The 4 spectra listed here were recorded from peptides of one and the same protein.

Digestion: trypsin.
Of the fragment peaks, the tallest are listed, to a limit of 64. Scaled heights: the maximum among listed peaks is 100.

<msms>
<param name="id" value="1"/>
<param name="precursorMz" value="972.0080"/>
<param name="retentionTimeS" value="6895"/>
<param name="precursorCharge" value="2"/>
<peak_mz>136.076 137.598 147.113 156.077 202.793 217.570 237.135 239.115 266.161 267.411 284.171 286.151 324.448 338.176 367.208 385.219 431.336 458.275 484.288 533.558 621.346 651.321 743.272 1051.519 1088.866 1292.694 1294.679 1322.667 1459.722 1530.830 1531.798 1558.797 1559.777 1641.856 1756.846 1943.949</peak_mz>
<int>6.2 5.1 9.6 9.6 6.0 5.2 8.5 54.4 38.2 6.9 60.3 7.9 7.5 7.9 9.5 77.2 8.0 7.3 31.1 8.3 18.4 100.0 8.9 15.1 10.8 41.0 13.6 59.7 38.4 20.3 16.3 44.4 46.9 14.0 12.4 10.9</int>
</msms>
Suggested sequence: ERLHDTIGESLAHVTHK [98%]
Peak identities:
y_1+: 147.113
int. HV: 237.135
int. TH: 239.115
y_2-H2O+: 266.161
y_2+: 284.171
b_2+: 286.151
y_3-H2O+: 367.208
y_3+: 385.219
y_4+: 484.288
y_5+: 621.346
b_5+: 651.321
b_9+: 1051.519
y_12+: 1292.694
a_12+: 1294.679
b_12+: 1322.667
b_13+: 1459.722
b_14+: 1558.797

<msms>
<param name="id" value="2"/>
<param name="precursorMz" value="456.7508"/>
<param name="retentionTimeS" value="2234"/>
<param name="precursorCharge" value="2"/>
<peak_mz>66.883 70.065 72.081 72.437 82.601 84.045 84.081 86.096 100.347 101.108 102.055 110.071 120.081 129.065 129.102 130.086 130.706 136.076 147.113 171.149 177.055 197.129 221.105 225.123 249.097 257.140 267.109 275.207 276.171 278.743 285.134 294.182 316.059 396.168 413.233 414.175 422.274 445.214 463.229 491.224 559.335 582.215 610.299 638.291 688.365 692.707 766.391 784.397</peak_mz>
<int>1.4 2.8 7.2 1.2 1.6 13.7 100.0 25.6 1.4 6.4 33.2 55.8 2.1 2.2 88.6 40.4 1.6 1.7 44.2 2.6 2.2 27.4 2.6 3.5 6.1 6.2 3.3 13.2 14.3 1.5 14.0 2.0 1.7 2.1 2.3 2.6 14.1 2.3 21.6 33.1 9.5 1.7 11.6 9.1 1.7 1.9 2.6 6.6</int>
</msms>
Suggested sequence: (pyro)-QLEHFKK [99%]
Peak identities:
a_1+: 84.045
imm. K-NH3: 84.081
imm. L/I: 86.096
imm. K: 101.108
imm. E: 102.055
imm. H: 110.071
imm. F: 120.081
y_1-H2O+: 129.102
y_1-NH3+: 130.086
y_1+: 147.113
a_2+: 197.129
b_2+: 225.123
int. EH-H2O: 249.097
int. HF-CO: 257.140
int. EH: 267.109
y_2+: 275.207
int. FK: 276.171
int. HF: 285.134
int. EHF-H2O: 396.168
int. EHF: 414.175
y_3+: 422.274
a_4+: 463.229
b_4+: 491.224
y_4+: 559.335
a_5+: 610.299
b_5+: 638.291
b_6+: 766.391

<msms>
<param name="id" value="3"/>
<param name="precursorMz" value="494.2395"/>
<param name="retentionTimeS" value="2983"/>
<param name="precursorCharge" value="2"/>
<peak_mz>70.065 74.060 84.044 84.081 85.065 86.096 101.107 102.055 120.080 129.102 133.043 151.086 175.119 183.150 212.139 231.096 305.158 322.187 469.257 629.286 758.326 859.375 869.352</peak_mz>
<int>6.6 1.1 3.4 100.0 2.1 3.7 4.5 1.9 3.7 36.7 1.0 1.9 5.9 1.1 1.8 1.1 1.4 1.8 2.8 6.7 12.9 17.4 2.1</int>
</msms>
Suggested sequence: KTEC(cam)FFR [99%]
Peak identities:
imm. T: 74.060
imm. E-H2O: 84.044
imm. K-NH3: 84.081
a_1+: 101.107
imm. E: 102.055
imm. F: 120.080
imm. C(cam): 133.043
y_1+: 175.119
b_2-H2O+: 212.139
y_2-NH3+: 305.158
y_2+: 322.187
y_3+: 469.257
y_4+: 629.286
y_5+: 758.326
y_6+: 859.375

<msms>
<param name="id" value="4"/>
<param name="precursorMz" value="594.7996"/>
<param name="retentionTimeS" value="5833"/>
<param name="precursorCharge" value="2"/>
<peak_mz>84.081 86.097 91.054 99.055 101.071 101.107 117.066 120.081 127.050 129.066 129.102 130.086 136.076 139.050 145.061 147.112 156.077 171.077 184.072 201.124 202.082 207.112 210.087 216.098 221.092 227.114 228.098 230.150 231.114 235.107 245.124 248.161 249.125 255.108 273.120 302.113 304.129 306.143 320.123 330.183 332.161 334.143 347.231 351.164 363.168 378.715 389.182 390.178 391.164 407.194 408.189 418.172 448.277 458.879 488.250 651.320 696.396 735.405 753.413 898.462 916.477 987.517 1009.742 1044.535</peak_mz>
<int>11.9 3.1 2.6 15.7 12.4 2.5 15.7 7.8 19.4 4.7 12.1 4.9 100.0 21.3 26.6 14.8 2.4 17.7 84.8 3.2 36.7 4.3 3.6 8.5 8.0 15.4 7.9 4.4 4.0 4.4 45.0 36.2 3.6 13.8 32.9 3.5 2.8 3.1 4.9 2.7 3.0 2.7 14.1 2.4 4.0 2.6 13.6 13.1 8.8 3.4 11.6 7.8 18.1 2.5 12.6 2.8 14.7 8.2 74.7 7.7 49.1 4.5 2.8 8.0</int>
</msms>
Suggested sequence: GSGAYGTFTVTK [99%]
Peak identities:
imm. K-NH3: 84.081
int. GA-CO: 101.071
imm. K: 101.107
a_2+: 117.066
imm. F: 120.081
b_2-H2O+: 127.050
int. GA: 129.066
y_1-H2O+: 129.102
y_1-NH3+: 130.086
imm. Y: 136.076
b_2+: 145.061
y_1+: 147.112
b_3-H2O+: 184.072
int. TV: 201.124
b_3+: 202.082
int. AY-CO: 207.112
int. SGA: 216.098
int. YG: 221.092
y_2-H2O+: 230.150
int. TF-H2O: 231.114
int. AY: 235.107
a_4+: 245.124
y_2+: 248.161
int. TF: 249.125
b_4-H2O+: 255.108
b_4+: 273.120
int. GTF: 306.143
y_3+: 347.231
int. GTFT: 407.194
b_5-H2O+: 418.172
y_4+: 448.277
y_6+: 696.396
y_7-H2O+: 735.405
y_7+: 753.413
y_8-H2O+: 898.462
y_8+: 916.477
y_9+: 987.517
y_10+: 1044.535

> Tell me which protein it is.
Catalase (katA, P77872, Helicobacter pylori).

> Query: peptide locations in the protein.
GSGAYGTFTVTK (59-70), KTECFFR (87-93), ERLHDTIGESLAHVTHK (442-458), QLEHFKK (464-470).

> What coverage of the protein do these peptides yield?
Together they cover 43 out of 505 residues (9%).